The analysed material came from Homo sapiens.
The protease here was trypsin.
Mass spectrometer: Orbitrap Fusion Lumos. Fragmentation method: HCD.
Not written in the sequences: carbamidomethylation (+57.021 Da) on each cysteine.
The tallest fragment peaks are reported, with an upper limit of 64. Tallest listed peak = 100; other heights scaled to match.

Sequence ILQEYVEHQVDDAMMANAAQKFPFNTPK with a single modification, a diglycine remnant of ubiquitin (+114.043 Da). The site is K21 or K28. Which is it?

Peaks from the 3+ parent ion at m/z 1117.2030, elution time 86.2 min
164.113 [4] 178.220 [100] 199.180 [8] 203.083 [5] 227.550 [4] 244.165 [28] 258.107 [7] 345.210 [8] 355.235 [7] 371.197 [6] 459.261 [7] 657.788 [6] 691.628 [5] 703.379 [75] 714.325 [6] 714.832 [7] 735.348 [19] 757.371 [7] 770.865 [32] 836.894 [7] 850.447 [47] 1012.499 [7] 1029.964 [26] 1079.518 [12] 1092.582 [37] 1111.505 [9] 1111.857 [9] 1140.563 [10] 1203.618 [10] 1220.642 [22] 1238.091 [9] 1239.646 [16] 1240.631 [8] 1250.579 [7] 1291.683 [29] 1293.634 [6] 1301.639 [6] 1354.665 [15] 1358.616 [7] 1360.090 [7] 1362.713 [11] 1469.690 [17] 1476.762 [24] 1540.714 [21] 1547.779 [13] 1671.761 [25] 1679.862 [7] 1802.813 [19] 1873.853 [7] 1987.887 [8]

With the modification on K21 there is a fit to y2 at 244.165, y6 at 703.379 and y7 at 850.447; with it on K28 there is not. Modification site K21, peptide ILQEYVEHQVDDAMMANAAQK(+114.04)FPFNTPK.

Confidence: 99%
Fragment matches: {"703.379": "y6", "850.447": "y7", "1092.582": "y8", "770.865": "b13++", "1291.683": "y10", "244.165": "y2", "1029.964": "b18++", "1671.761": "b14", "1476.762": "y12", "1220.642": "y9", "1540.714": "b13", "735.348": "b12++", "1802.813": "b15", "1469.690": "b12", "1239.646": "b10", "1354.665": "b11", "1547.779": "y13", "1362.713": "y11", "1203.618": "y9-NH3", "1140.563": "b9", "1238.091": "y21++", "345.210": "y3", "199.180": "a2", "1987.887": "b17", "1250.579": "b21++", "1873.853": "b16", "355.235": "b3", "459.261": "y4", "1012.499": "b8", "258.107": "int(QE)", "203.083": "int(AM)"}